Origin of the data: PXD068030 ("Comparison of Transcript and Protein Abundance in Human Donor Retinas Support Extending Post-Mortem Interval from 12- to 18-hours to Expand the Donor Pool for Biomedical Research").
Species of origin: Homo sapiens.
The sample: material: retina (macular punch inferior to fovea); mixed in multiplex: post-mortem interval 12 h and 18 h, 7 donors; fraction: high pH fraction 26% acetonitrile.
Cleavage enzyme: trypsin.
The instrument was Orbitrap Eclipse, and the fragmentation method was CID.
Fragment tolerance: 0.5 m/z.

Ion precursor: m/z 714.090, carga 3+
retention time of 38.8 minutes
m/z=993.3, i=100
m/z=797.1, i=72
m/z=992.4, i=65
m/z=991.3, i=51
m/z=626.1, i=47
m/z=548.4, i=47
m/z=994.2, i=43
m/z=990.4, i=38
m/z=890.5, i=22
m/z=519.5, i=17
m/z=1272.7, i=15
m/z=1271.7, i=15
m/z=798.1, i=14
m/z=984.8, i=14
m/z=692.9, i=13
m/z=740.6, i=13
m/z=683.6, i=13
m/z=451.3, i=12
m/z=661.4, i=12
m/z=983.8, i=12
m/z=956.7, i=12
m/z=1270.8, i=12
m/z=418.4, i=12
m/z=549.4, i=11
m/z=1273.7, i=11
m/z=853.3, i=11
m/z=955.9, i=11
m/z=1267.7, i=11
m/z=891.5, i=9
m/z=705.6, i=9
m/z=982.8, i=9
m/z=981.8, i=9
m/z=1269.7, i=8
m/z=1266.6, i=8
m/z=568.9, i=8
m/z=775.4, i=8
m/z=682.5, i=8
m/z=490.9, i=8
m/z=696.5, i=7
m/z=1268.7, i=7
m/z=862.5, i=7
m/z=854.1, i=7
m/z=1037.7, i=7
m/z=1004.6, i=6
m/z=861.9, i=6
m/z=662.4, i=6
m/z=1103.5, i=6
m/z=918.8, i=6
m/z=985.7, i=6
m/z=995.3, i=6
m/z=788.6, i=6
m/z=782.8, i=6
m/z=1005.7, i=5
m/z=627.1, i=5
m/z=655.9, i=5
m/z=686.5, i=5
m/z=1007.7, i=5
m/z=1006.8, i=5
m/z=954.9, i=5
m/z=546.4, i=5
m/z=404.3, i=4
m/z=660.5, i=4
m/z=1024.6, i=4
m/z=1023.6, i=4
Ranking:
1. (tmtpro)-IQN(deam)NDNVGK(tmtpro)PK(tmtpro) - leaning
2. (tmtpro)-IQNN(deam)DNVGK(tmtpro)PK(tmtpro) - doubtful
Protein match: Serine/arginine-rich splicing factor 4 (SRSF4, Q08170); Taxon: Homo sapiens; Precursor neutral mass: 2139.248 Da
Marked peaks for the leading candidate: 797.1 = b9++; 626.1 = y6++; 548.4 = y2; 890.5 = b5; 519.5 = y4++; 740.6 = y8++; 683.6 = y7++; 451.3 = y1; 661.4 = b3; 418.4 = b1; 549.4 = y2 iso1; 891.5 = b5 iso1; 568.9 = y5++; 775.4 = b4; 490.9 = y3++; 1037.7 = y4; 1004.6 = b6; 662.4 = b3 iso1; 1103.5 = b7; 546.4 = b2